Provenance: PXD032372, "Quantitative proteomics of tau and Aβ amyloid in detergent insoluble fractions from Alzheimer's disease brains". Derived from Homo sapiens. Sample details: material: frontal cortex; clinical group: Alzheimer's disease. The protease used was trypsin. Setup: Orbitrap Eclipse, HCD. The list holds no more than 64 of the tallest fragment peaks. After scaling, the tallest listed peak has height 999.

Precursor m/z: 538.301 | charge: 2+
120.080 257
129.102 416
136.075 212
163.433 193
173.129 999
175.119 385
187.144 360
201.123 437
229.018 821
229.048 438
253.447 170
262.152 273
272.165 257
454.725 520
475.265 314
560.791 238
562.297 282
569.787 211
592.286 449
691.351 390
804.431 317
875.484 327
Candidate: SLALVMSQAR
Reliability: firm, 99%
Mods: none | Theoretical neutral mass: 1074.5856 Da | Intensity explained: 43% | Backbone bonds with an ion: 5 of 9 | From protein: PiggyBac transposable element-derived protein 5 (PGBD5, Q8N414) | Taxon: Homo sapiens | Measured neutral mass: 1074.587 Da
Marked peaks:
* 173.129 = a2
* 175.119 = y1
* 201.123 = b2
* 272.165 = b3
* 592.286 = y5
* 691.351 = y6
* 804.431 = y7
* 875.484 = y8